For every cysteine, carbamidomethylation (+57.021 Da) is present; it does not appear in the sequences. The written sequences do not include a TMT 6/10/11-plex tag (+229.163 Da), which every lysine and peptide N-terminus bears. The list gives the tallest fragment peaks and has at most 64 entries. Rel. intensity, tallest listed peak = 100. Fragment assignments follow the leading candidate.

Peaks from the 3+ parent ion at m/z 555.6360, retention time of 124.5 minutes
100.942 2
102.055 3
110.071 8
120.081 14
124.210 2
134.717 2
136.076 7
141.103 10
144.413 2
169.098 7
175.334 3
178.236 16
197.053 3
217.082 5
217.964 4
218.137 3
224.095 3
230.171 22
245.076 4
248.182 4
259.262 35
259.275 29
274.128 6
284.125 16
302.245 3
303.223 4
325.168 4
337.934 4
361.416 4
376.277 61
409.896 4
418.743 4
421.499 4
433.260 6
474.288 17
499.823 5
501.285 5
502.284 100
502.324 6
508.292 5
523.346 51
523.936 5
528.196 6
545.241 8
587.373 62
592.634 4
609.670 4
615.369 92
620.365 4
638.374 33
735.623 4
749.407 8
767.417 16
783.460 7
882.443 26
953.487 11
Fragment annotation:
376.28 y1 +K
523.35 y2 +F
638.37 y3 +D
767.42 y4 +E
882.44 y5 +D
953.49 y6 +A
502.28 b3 +TGN
615.37 b4 +L
783.46 b6 +PA
620.37 y3-H2O
749.41 y4-H2O
303.22 a1
474.29 a3
587.37 a4
141.10 int. PA-CO
169.10 int. PA
217.08 int. DE-CO
245.08 int. DE
284.13 int. PAD
528.20 int. PADED
102.06 E immonium
120.08 F immonium
230.17 cleaved tag
Best candidate: TGNLPADEDFK [0.99]
Modifications: only the fixed ones
Theoretical neutral mass: 1663.8823 Da
Precursor error: +2.3 ppm
Explained intensity: 74%
Cleavages seen: 8 of 10
Protein match: ATP synthase subunit alpha (atpA, P37808)
Order not shown by the fragments: T1-N3

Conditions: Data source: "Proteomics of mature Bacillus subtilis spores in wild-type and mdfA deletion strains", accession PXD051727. Sample species: Bacillus subtilis PY79. Recorded for this sample: strain: PY79; material: mature spores; extract: high pH reversed-phase peptide fraction; fraction: 2. The proteins were cleaved with trypsin. The peptides were measured on Orbitrap Fusion.